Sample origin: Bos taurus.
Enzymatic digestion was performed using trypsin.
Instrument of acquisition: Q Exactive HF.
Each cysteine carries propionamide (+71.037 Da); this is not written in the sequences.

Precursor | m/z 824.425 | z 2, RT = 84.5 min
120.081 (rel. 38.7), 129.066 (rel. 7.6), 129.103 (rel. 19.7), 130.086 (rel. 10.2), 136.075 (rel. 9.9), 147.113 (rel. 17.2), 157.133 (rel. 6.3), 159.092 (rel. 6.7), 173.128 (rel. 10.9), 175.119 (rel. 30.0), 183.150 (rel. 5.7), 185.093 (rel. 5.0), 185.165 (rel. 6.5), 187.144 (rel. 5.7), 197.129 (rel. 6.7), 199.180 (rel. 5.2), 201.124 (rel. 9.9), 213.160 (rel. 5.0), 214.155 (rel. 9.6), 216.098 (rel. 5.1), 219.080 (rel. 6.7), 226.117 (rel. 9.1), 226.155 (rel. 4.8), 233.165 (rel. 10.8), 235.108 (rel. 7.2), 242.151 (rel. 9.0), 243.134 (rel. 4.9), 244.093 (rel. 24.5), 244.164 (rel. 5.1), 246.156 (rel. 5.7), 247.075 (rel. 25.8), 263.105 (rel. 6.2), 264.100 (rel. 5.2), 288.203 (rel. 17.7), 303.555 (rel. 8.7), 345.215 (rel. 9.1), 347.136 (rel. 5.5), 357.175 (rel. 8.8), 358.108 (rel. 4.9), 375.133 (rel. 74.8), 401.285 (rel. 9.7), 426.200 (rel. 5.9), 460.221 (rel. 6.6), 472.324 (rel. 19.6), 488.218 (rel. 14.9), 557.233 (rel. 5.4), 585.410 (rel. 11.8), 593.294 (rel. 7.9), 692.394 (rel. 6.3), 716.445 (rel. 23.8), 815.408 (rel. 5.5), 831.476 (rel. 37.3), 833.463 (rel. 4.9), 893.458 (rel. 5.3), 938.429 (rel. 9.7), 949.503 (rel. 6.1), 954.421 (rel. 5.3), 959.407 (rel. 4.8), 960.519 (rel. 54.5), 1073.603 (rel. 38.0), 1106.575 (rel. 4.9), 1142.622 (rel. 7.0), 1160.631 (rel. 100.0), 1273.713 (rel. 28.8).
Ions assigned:
175.119	y1 +R
288.203	y2 +L
401.285	y3 +I
472.324	y4 +A
585.410	y5 +L
716.445	y6 +M
831.476	y7 +D
960.519	y8 +E
1073.603	y9 +L
1160.631	y10 +S
1273.713	y11 +L
247.075	b2 +MD
375.133	b3 +Q
488.218	b4 +L
1142.622	y10-H2O
358.108	b3-NH3
557.233	b5-H2O
219.080	a2
347.136	a3
460.221	a4
173.128	int(LS-CO)
201.124	int(LS)
214.155	int(QL-CO)
216.098	int(DQ-CO)
242.151	int(QL)
243.134	int(LE)
244.093	int(DQ)
357.175	int(DQL)
ID: MDQLSLEDMLAILR, very strong
PTMs: none | From protein: Carboxylic ester hydrolase (CES3, F1MI11) | Residues: 364-377 | Species: Bos taurus | Observed mass: 1646.835 Da